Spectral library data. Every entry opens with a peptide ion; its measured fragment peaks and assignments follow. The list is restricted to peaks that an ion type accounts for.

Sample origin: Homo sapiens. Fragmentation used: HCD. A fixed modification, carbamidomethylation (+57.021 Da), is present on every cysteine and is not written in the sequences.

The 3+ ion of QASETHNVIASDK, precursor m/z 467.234
(110.0723 41) (Imm-H) / (129.1031 37) (y1-H2O) / (130.0871 33) (y1-NH3) / (147.1136 43) (y1) / (172.1089 8) (a2) / (182.0935 29) (b2-H2O) /
(183.0776 19) (b2-NH3) / (185.1296 7) (internal IA) / (186.1246 11) (internal NV-CO) / (189.0885 7) (internal SE-CO) / (199.0726 11) (internal SE-H2O) / (214.1196 9) (internal NV) /
(217.0832 13) (internal SE) / (239.1152 30) (internal TH) / (244.1305 9) (y2-H2O) / (252.1116 10) (internal HN) / (262.1412 36) (y2) / (269.1262 10) (b3-H2O) /
(270.1086 9) (b3-NH3) / (318.6422 24) (b6-H2O++) / (327.2042 9) (internal NVI) / (331.1630 9) (y3-H2O) / (349.1739 50) (y3) / (353.1578 15) (internal THN) /
(375.6641 79) (b7-H2O++) / (387.1888 8) (internal IASD) / (398.1691 20) (b4-H2O) / (402.2005 30) (y4-H2O) / (420.2112 100) (y4) / (425.1973 32) (b8-H2O++) /
(442.2375 19) (y8++) / (452.2277 7) (internal THNV) / (455.1888 11) (internal SETH) / (461.2311 11) (prec-H2O+++) / (482.2030 8) (internal ETHN) / (492.7618 16) (y9++) /
(499.2176 11) (b5-H2O) / (515.2855 7) (y5-H2O) / (533.2959 75) (y5) / (600.7991 9) (y11++) / (632.3659 28) (y6) / (636.2709 9) (b6-H2O) /
(637.2642 8) (b6-NH3) / (729.3829 7) (y7-NH3) / (746.4083 51) (y7) / (751.3051 38) (b7-NH3) / (850.3752 23) (b8-NH3)
Confidence in the match: 0.99

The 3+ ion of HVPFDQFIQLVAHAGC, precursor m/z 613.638
(101.0712 19) (Imm-Q) / (110.0716 23) (Imm-H) / (120.0810 100) (Imm-F) / (129.0663 3) (internal AG) / (179.0484 14) (y1) / (197.1289 4) (internal VP) /
(209.1033 15) (internal AH) / (209.1396 14) (a2) / (236.0704 4) (y2) / (237.1345 23) (b2) / (242.1500 10) (internal IQ) / (280.1416 4) (internal AHA) /
(298.6453 3) (b5++) / (307.1070 4) (y3) / (308.1718 9) (internal VAH) / (362.6742 8) (b6++) / (436.2084 8) (b7++) / (444.1682 19) (y4) /
(481.2539 7) (b4) / (488.2154 10) (internal PFDQ) / (515.2033 24) (y5) / (596.2805 9) (b5) / (635.2826 12) (internal PFDQF) / (724.3423 54) (b6) /
(727.3546 30) (y7) / (838.3870 27) (y8-NH3) / (843.4138 3) (a7) / (855.4120 25) (y8) / (871.4091 54) (b7) / (968.4970 10) (y9) /
(984.4979 14) (b8) / (1112.5449 10) (b9)
Confidence in the match: 0.99

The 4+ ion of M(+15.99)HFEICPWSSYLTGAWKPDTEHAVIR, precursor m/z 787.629
(110.0717 9) (Imm-H) / (120.0808 25) (Imm-F) / (133.0430 28) (Imm-C(cam)) / (136.0758 64) (Imm-Y) / (159.0916 35) (Imm-W) / (175.1186 8) (y1) /
(256.1445 41) (internal PW-CO) / (284.1387 27) (internal PW) / (285.1017 22) (b2) / (315.1819 15) (internal WK) / (371.1712 9) (internal PWS) / (416.1916 9) (internal TGAW) /
(417.6664 16) (b6++) / (432.1676 11) (b3) / (519.2731 9) (y9++) / (527.6094 13) (y14+++) / (559.2318 21) (b8++) / (561.2129 18) (b4) /
(565.3061 11) (y15+++) / (583.3236 15) (y10++) / (602.7477 16) (b9++) / (637.2610 10) (b10-H2O++) / (674.2949 44) (b5) / (711.8738 10) (y12++) /
(718.7907 12) (b11-H2O++) / (740.3876 53) (y13++) / (770.3274 10) (b6-CH4SO) / (790.9127 83) (y14++) / (825.4612 12) (y7) / (834.3266 100) (b6) /
(847.4548 53) (y15++) / (928.9782 20) (y16++) / (972.5045 48) (y17++) / (1007.0091 8) (y18-H2O++) / (1016.0193 71) (y18++) / (1037.5376 100) (y9) /
(1109.0581 12) (y19++) / (1117.4595 11) (b8) / (1157.5850 27) (y20++) / (1165.6296 15) (y10) / (1273.5247 12) (b10-H2O) / (1291.5087 11) (b10)
Confidence in the match: 0.99

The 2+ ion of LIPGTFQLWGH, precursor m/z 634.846
(101.0712 12) (Imm-Q) / (110.0715 100) (Imm-H) / (120.0808 36) (Imm-F) / (127.0865 5) (internal PG-CO) / (155.0813 28) (internal PG) / (156.0767 54) (y1) /
(159.0913 20) (Imm-W) / (183.1492 7) (internal IP-CO) / (199.1805 46) (a2) / (211.1444 6) (internal IP) / (213.0984 36) (y2) / (227.1745 13) (b2) /
(238.1181 5) (internal PGT-H2O) / (256.1288 16) (internal PGT) / (399.1779 24) (y3) / (403.1967 7) (internal PGTF) / (512.2576 14) (y4) / (512.7509 14) (y9-H2O++) /
(513.2516 17) (y9-NH3++) / (521.7599 61) (y9++) / (531.2554 13) (internal PGTFQ) / (623.2925 5) (y5-NH3) / (640.3170 6) (y5) / (644.3386 7) (internal PGTFQL) /
(787.3911 5) (y6) / (888.4380 12) (y7) / (945.4517 24) (y8) / (1042.4990 30) (y9)
Confidence in the match: 0.99